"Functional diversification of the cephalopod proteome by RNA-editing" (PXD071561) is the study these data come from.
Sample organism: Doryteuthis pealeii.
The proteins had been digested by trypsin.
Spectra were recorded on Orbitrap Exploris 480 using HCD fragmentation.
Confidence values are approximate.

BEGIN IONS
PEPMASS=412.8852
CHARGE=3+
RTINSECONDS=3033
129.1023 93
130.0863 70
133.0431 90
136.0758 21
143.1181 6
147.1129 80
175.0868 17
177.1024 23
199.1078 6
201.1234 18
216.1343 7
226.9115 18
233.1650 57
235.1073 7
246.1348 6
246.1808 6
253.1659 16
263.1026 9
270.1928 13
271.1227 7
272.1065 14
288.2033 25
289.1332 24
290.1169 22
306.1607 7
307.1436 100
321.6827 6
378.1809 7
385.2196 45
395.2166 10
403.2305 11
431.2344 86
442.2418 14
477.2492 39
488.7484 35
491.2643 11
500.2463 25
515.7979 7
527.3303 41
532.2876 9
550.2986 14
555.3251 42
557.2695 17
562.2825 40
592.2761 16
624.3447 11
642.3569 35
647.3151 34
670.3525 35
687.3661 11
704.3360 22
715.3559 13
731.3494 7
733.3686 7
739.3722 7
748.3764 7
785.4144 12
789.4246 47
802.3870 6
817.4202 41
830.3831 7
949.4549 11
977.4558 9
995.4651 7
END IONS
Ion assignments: y1 +K (147.1129); y2 +C[Carbamidomethyl] (307.1436); y4 +GI (477.2492); y5 +D (592.2761); y6 +R (748.3764); y7++ +I (431.2344); y8++ +D (488.7484); y9++ +F (562.2825); b7 (817.4202); y1-H2O (129.1023); y1-NH3 (130.0863); y2-H2O (289.1332); y2-NH3 (290.1169); y6-NH3 (731.3494); a2 (233.1650); a7 (789.4246); internal-DIR (385.2196); internal-IRDG (442.2418); internal-DIRD (500.2463); internal-FDIR (532.2876); imm C(cam) (133.0431)
First choice: LFDIRDGIC[Carbamidomethyl]K
Probability correct: 0.99
Elemental formula: C54H89N15O16S
Calculated monoisotopic mass: 1235.6332 Da
Mass error: +0.4 ppm
Share of listed intensity explained: 60%
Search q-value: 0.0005
Observed mass: 1235.634 Da
Residues whose order the peaks leave open: none